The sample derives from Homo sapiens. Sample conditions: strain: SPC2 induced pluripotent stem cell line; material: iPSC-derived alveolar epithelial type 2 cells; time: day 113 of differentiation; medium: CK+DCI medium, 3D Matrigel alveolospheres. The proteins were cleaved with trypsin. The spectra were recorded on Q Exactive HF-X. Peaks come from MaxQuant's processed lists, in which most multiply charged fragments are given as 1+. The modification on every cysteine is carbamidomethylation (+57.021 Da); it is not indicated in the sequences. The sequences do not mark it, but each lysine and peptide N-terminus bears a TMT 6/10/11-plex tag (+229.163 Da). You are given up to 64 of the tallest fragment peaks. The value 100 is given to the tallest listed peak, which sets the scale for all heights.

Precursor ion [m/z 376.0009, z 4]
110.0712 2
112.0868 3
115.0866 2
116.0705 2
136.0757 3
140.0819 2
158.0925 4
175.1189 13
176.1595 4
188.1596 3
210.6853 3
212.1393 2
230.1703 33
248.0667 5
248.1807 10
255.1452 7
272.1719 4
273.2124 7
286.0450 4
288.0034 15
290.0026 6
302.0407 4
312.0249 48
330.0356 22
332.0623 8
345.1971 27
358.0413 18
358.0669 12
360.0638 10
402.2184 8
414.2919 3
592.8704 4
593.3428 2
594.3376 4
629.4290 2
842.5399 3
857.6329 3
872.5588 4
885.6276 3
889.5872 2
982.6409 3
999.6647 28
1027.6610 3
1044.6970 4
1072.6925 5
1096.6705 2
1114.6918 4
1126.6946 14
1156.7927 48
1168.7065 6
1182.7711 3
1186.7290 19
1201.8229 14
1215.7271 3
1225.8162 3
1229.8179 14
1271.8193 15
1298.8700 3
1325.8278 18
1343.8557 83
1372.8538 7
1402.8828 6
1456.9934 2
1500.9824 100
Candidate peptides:
  N(+0.98)GIKKPR (prob. 0.99)
Mods: deamidation on N1 | Formula: C59[13C]12H124N15[15N]3O16 | Calculated monoisotopic mass: 1499.9756 Da | Bonds covered: 5 of 6 | Protein match: Large ribosomal subunit protein eL29 (RPL29, P47914) | Species: Homo sapiens
Fragment ions: 1500.9824 -> prec | 1156.7927 -> y6 | 230.1703 -> cleaved tag | 345.1971 -> b1 | 1229.8179 -> b5 | 1201.8229 -> a5 | 175.1189 -> y1 | 402.2184 -> b2 | 255.1452 -> y2-NH3 | 272.1719 -> y2 | 158.0925 -> y1-NH3 | 872.5588 -> b4 | 112.0868 -> immonium R-NH3 | 629.4290 -> y3